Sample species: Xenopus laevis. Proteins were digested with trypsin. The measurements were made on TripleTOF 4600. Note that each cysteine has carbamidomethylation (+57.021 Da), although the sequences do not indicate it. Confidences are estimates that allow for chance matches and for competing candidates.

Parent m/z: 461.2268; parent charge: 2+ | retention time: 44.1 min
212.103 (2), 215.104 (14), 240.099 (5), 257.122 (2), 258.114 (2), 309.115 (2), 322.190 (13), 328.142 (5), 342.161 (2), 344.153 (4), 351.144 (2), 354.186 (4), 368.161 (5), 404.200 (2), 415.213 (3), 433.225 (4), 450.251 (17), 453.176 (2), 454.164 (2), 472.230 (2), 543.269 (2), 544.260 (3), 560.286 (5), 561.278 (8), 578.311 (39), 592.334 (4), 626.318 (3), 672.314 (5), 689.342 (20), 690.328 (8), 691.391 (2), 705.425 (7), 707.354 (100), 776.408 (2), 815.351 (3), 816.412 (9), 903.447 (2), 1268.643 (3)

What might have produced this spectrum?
{"DVEQQFR": "confident"}

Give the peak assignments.
b2 215.104, y2 322.190, b3 344.153, QQF internal 404.200, y3-NH3 433.225, y3 450.251, y4-NH3 561.278, y4 578.311, y5-H2O 689.342, y5-NH3 690.328, y5 707.354

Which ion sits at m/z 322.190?
The m/z 322.190 peak is y2, meaning the last 2 residues (FR), charge 1+.

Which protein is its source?
Maternal DNA replication licensing factor mcm6 (mmcm6, Q5FWY4), residues 169 to 175 (other genes whose proteins hold it: 1).